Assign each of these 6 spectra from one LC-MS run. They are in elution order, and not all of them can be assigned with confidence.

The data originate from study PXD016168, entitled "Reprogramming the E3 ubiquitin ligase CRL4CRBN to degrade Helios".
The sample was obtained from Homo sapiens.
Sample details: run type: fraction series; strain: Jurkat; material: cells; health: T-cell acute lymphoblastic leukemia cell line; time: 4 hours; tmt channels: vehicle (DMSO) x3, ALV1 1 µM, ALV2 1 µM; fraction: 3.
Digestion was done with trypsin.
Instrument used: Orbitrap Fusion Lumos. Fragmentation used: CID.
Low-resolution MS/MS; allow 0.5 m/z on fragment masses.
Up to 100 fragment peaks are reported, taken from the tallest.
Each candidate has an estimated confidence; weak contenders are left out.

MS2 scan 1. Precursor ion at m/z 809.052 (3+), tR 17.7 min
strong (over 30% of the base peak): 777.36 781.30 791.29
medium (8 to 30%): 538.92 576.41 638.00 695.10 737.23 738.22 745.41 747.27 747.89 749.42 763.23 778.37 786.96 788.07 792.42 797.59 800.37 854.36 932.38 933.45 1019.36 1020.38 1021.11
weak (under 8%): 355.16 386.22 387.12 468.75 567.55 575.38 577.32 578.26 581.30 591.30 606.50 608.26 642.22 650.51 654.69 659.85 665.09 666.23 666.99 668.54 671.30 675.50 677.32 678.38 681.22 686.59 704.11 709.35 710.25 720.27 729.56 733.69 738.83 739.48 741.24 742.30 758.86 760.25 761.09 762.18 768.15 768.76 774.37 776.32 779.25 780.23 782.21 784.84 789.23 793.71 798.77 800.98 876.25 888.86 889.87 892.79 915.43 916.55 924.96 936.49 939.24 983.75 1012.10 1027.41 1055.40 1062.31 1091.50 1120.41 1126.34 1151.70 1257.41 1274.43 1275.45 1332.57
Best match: (+229.16)-DVHQLNGTGPSASPC(+57.02)SSDGPGR, probability 0.99
Mods: a TMT 6/10/11-plex tag on the N-terminus and carbamidomethylation on C15 | Calculated mass: 2424.1291 Da
What each peak is: 386.22 y4+; 576.41 b9++; 581.30 b3+; 638.00 y13++; 695.10 b12-H2O++; 709.35 b4+; 745.41 y16++; 747.27 b13++; 786.96 b14-H2O++; 932.38 y9+; 936.49 b6+; 1019.36 y10+; 1151.70 b9+

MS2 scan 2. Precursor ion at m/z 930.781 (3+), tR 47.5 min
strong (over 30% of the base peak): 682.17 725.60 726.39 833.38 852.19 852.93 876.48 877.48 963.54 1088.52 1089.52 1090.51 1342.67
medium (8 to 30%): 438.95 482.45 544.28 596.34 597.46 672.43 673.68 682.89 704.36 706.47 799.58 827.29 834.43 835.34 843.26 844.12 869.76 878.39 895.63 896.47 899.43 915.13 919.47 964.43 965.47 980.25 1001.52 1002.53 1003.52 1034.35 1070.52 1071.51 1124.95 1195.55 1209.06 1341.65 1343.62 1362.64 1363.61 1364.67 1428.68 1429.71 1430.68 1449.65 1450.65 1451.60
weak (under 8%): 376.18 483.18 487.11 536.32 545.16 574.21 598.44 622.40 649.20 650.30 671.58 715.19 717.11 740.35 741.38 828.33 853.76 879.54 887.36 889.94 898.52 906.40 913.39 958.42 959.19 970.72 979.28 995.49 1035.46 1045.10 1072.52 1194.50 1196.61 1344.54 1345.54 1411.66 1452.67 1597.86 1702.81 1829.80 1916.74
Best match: (+229.16)-NTVC(+57.02)EPASPGVSPAC(+57.02)ASPENC(+57.02)K(+229.16), probability 0.99
Mods: a TMT 6/10/11-plex tag on the N-terminus, carbamidomethylation on C4, carbamidomethylation on C15, carbamidomethylation on C21 and a TMT 6/10/11-plex tag on K22 | Calculated mass: 2789.3188 Da
What each peak is: 376.18 y1+; 438.95 y5++; 482.45 y6++; 536.32 y2+; 544.28 b3+; 650.30 y3+; 671.58 b11++; 682.17 y10++; 704.36 b4+; 725.60 y11++; 833.38 b5+; 852.19 y14++; 876.48 y5+; 877.48 y5+ M+1; 895.63 y15++; 913.39 b6-NH3+; 963.54 y6+; 964.43 y6+ M+1; 1001.52 b7+; 1070.52 b8-H2O+; 1088.52 b8+; 1194.50 y8+; 1341.65 b11+; 1345.54 y10-NH3+; 1362.64 y10+; 1411.66 b12-NH3+; 1428.68 b12+; 1449.65 y11+; 1702.81 y14+

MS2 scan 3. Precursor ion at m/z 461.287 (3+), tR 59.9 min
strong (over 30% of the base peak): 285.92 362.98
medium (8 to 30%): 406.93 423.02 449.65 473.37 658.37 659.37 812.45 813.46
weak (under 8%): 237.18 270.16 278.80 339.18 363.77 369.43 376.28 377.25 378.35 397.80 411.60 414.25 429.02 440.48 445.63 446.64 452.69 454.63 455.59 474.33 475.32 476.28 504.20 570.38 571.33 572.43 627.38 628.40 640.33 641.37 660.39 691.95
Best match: (+229.16)-VELSPGPPK(+229.16), probability 0.65; alternatively (+229.16)-LLDSPGPPK(+229.16), probability 0.20
What each peak is (top candidate): 237.18 y2++; 285.92 y3++; 362.98 y5++; 376.28 y1+; 377.25 y1+ M+1; 378.35 b5++; 406.93 b6++; 473.37 y2+; 570.38 y3+; 571.33 b3+; 572.43 b3+ M+1; 627.38 y4+; 640.33 b4-H2O+; 658.37 b4+; 812.45 b6+

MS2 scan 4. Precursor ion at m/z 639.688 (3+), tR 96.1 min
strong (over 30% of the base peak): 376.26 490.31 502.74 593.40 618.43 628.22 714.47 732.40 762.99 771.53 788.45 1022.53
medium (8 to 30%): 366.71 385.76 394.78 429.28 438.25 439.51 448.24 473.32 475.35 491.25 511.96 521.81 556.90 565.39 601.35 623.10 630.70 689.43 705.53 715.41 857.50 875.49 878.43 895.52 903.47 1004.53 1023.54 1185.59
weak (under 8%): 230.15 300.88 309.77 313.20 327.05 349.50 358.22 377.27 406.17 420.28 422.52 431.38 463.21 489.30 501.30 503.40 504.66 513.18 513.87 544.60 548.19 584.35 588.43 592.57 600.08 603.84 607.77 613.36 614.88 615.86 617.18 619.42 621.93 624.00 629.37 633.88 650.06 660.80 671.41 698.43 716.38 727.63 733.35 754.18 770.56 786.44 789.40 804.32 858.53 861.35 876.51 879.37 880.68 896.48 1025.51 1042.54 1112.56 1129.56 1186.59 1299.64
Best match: (+229.16)-SALSTVSFYNQNK(+229.16), probability 0.99
Mods: a TMT 6/10/11-plex tag on the N-terminus and a TMT 6/10/11-plex tag on K13 | Calculated mass: 1916.0409 Da
What each peak is: 358.22 y1-H2O+; 366.71 y4++; 376.26 y1+; 377.27 y1+ M+1; 385.76 b6-H2O++; 394.78 b6++; 429.28 b7-H2O++; 438.25 b7++; 448.24 y5++; 473.32 a3+ or y2-NH3+; 490.31 y2+; 491.25 y2+ M+1; 501.30 b3+; 502.74 b8-H2O++; 511.96 b8++; 521.81 y6++; 565.39 y7++; 588.43 b4+; 593.40 b9++; 601.35 y3-NH3+; 614.88 y8++; 618.43 y3+; 619.42 y3+ M+1; 671.41 b5-H2O+; 689.43 b5+; 705.53 b11-H2O++; 714.47 b11++; 732.40 y4+; 733.35 y4+ M+1; 771.53 b12++; 788.45 b6+; 789.40 b6+ M+1; 857.50 b7-H2O+; 858.53 b7-H2O+ M+1; 875.49 b7+; 876.51 b7+ M+1; 878.43 y5-NH3+; 879.37 y5-NH3+ M+1; 895.52 y5+; 896.48 y5+ M+1; 1004.53 b8-H2O+; 1022.53 b8+; 1023.54 b8+ M+1; 1042.54 y6+; 1112.56 y7-NH3+; 1129.56 y7+; 1185.59 b9+; 1186.59 b9+ M+1; 1299.64 b10+

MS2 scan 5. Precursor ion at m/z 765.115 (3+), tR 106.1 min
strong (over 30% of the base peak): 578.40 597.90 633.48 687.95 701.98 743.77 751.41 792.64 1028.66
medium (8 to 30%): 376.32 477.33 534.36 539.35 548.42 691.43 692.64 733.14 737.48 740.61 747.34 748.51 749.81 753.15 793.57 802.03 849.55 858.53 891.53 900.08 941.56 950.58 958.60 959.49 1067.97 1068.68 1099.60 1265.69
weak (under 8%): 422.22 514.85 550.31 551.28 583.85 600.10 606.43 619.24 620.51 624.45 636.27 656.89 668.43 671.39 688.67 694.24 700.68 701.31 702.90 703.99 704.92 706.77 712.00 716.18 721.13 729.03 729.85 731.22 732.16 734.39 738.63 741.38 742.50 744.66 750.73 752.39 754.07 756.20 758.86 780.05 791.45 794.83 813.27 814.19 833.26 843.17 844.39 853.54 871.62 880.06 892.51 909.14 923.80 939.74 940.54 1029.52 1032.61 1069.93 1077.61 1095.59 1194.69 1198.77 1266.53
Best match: (+229.16)-GEALASISHVAHVTITTK(+229.16), probability 0.99
Mods: a TMT 6/10/11-plex tag on the N-terminus and a TMT 6/10/11-plex tag on K18 | Calculated mass: 2292.3207 Da
What each peak is: 376.32 y1+; 477.33 y2+; 539.35 b9-H2O++; 548.42 b9++; 578.40 y3+; 597.90 b10++; 633.48 b11++; 668.43 y10++; 671.39 b5+; 691.43 y4+; 701.98 b12++; 712.00 y11++; 751.41 b13++; 792.64 y5+; 793.57 y5+ M+1; 802.03 b14++; 849.55 b15-H2O++; 853.54 b7-H2O+; 858.53 b15++; 871.62 b7+; 891.53 y6+; 892.51 y6+ M+1; 900.08 b16-H2O++; 940.54 b8-H2O+; 950.58 b17-H2O++; 958.60 b8+; 1028.66 y7+; 1029.52 y7+ M+1; 1077.61 b9-H2O+; 1095.59 b9+; 1099.60 y8+; 1194.69 b10+; 1198.77 y9+; 1265.69 b11+; 1266.53 b11+ M+1

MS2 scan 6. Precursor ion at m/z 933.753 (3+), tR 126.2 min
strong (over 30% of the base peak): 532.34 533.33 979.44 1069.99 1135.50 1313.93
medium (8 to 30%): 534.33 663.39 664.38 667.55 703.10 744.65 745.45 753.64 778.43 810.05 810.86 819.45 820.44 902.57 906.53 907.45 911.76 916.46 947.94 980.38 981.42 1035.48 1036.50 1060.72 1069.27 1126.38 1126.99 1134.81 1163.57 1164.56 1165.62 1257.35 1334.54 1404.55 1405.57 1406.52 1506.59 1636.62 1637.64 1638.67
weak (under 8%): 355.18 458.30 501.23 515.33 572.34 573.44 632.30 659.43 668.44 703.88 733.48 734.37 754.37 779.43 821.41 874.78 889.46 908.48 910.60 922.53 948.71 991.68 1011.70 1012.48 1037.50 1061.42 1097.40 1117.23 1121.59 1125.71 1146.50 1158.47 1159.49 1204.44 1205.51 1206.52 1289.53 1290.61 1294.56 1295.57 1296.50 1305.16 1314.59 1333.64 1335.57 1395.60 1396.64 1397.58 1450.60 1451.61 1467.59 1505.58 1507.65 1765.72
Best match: (+229.16)-DINSC(+57.02)C(+57.02)PQEATMQEQDMPFLR, probability 0.99
Mods: a TMT 6/10/11-plex tag on the N-terminus, carbamidomethylation on C5 and carbamidomethylation on C6 | Calculated mass: 2798.2335 Da
What each peak is: 458.30 b2+; 515.33 y4-NH3+; 532.34 y4+; 533.33 y4+ M+1; 572.34 b3+; 659.43 b4+; 663.39 y5+; 667.55 b9++; 703.10 b10++; 744.65 b11-H2O++; 753.64 b11++; 778.43 y6+; 779.43 y6+ M+1; 810.05 b12-H2O++; 819.45 b5+; 820.44 b5+ M+1; 889.46 y7-NH3+; 906.53 y7+; 979.44 b6+; 1011.70 b15++; 1035.48 y8+; 1069.27 b16++; 1134.81 b17++; 1146.50 y9-NH3+; 1163.57 y9+; 1204.44 b8+; 1294.56 y10+; 1333.64 b9+; 1395.60 y11+; 1404.55 b10+; 1505.58 b11+; 1636.62 b12+